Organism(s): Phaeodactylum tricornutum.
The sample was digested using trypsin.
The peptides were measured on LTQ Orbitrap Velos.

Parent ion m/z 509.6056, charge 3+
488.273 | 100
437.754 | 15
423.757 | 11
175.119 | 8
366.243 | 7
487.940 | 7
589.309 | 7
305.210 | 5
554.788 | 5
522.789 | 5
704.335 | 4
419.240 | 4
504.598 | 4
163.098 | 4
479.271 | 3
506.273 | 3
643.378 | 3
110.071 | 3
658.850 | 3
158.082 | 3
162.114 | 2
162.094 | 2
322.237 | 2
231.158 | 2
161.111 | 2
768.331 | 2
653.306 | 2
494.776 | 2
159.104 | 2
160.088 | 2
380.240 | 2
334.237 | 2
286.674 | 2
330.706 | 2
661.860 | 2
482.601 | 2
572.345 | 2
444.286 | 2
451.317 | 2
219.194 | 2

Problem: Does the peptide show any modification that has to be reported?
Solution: Yes, the peptide is modified: an iTRAQ 8-plex tag on the N-terminus and oxidation on M6.

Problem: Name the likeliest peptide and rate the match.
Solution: (itraq8)-RQAVDM(ox)SPFR
Match probability: 99%

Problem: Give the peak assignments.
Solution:
175.119,y1
419.240,y3
506.273,y4
653.306,y5
768.331,y6
231.158,b1++
330.706,b3++
380.240,b4++
437.754,b5++
554.788,b7++
589.309,y5-CH4SO
704.335,y6-CH4SO
572.345,b2-NH3
286.674,b2-NH3++
643.378,b3-NH3
488.273,prec-CH4SO+++
305.210,tag ion

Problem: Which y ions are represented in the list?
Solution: y1, y3, y4, y5 and y6.

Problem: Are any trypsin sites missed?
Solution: 1 in total, after R1.

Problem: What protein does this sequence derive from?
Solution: Small ribosomal subunit protein uS7 domain-containing protein (PHATRDRAFT_29097, B7G544), residues 157 to 166.